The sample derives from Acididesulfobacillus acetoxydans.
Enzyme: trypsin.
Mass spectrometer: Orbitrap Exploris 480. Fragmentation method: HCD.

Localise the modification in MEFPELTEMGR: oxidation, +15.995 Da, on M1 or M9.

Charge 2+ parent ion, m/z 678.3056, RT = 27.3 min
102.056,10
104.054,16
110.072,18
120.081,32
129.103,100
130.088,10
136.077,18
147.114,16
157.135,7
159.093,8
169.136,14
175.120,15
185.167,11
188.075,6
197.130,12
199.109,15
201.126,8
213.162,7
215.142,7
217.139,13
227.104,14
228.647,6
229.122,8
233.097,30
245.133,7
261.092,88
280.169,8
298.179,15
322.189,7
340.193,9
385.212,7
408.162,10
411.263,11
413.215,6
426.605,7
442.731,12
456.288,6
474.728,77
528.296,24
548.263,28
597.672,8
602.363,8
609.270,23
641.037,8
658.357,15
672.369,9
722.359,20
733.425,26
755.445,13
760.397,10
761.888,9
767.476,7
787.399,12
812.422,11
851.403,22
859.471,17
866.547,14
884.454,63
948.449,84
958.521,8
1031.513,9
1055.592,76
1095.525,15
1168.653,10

The signal assigned to b2 at 261.092, y8^2+ at 474.728 and y8 at 948.449 is compatible with M9 and not with M1. Result: site M9, MEFPELTEM(ox)GR.

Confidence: almost certain
Fragment assignments: imm E = 102.056, imm M = 104.054, imm F = 120.081, y1 = 175.120, a2 = 233.097, b2 = 261.092, b3 = 408.162, y8-CH4SO^2+ = 442.731, y8^2+ = 474.728, y9^2+ = 548.263, y5 = 609.270, y6-CH4SO = 658.357, y6 = 722.359, y7-CH4SO = 787.399, y7 = 851.403, y8-CH4SO = 884.454, y8 = 948.449, y9 = 1095.525
Probable second peptide in the scan: IKDIVPTVLPVVEAQEKR [z=3] - y6 = 760.397, b7 = 767.476, y7 = 859.471, y9 = 1055.592